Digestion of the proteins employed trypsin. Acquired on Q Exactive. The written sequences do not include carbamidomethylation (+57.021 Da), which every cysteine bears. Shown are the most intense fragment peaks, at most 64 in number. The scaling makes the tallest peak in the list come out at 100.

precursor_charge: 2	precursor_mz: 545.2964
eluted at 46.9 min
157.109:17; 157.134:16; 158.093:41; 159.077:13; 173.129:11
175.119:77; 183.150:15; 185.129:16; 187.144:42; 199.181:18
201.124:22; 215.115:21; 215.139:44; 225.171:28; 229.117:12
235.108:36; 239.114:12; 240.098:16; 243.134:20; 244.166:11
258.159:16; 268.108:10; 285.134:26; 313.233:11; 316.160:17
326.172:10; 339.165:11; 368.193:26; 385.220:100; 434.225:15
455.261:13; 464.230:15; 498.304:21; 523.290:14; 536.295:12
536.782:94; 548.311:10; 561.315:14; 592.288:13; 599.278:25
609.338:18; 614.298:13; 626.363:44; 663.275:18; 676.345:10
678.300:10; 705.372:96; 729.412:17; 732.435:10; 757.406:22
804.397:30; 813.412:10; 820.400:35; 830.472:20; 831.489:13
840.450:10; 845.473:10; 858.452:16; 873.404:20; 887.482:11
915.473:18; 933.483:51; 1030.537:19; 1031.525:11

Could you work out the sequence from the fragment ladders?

Precursor m/z 545.2964 at 2+ works out to 1088.578 Da neutral mass.

y series, C-terminal end first, starting from the mass of water plus a proton (19.018):
y1 175.119: +156.101 = R
y 464.230: +289.111 = unidentified residues
y 592.288: +128.058 = Q
y 705.372: +113.084 = L/I
y 820.400: +115.028 = D
y 933.483: +113.083 = L/I
Intact peptide (MH+) less the final y ion: 156.10 = R

Stepping through the b ions from the N-terminus, beginning from a proton (1.007):
b 385.220: +384.213 = unidentified residues
b 498.304: +113.084 = L/I
b 626.363: +128.059 = Q
b 757.406: +131.043 = M
b 858.452: +101.046 = T
b 915.473: +57.021 = G
Remainder from the last b ion to MH+ minus water: 156.10 = R

RLDLQMTGR matches; calculated mass 1088.576 Da. The steps do not tell L from I, so the letters chosen there are not shown by the ladders.

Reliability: 99%
Labelled peaks: 157.109 y1-H2O+; 158.093 y1-NH3+; 159.077 internal-TG; 175.119 y1+; 201.124 internal-LD-CO; 215.115 y2-NH3+; 229.117 internal-LD; 316.160 y3-NH3+; 368.193 b3-NH3+; 385.220 b3+; 464.230 y4+; 498.304 b4+; 536.295 prec-H2O++; 536.782 prec-NH3++; 592.288 y5+; 609.338 b5-NH3+; 626.363 b5+; 705.372 y6+; 729.412 a6+; 757.406 b6+; 820.400 y7+; 858.452 b7+; 887.482 a8+; 915.473 b8+; 933.483 y8+